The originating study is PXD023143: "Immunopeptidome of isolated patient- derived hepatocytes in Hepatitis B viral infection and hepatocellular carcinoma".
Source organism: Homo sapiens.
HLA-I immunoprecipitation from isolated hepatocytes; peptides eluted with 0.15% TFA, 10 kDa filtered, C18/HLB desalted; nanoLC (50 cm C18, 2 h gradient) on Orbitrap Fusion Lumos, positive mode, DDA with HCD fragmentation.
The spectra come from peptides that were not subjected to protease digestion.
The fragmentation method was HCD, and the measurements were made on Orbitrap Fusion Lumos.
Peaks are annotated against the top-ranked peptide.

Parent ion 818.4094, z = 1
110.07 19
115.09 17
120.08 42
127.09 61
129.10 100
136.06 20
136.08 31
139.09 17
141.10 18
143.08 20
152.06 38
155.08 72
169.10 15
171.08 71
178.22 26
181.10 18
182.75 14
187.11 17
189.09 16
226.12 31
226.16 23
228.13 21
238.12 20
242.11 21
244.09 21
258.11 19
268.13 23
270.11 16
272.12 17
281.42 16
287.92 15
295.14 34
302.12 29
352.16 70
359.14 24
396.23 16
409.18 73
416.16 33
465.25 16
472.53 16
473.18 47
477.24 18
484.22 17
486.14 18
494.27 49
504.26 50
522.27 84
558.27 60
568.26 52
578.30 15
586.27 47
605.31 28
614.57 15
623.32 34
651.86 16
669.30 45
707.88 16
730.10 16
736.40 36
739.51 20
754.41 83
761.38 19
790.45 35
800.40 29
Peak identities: {"761.38": "y8", "155.08": "b2 +GP", "302.12": "b3 +M(ox)", "359.14": "b4 +G", "416.16": "b5 +G", "473.18": "b6 +G", "586.27": "b7 +L", "238.12": "b3-CH4SO", "295.14": "b4-CH4SO", "352.16": "b5-CH4SO", "409.18": "b6-CH4SO", "522.27": "b7-CH4SO", "568.26": "b7-H2O", "623.32": "b8-CH4SO", "669.30": "b8-H2O", "127.09": "a2", "558.27": "a7", "754.41": "parent-CH4SO", "800.40": "parent-H2O", "228.13": "GGL internal"}
Rank 1: GPM(ox)GGGLTL
Conf.: 99%
Modifications: oxidation on M3 | Mass error: +2.1 ppm | Bond coverage: 7 of 8 | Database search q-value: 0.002 | Protein: Histone-lysine N-methyltransferase 2A (KMT2A, Q03164) | Location: 3123-3131 | Taxon: Homo sapiens | Neutral mass: 817.402 Da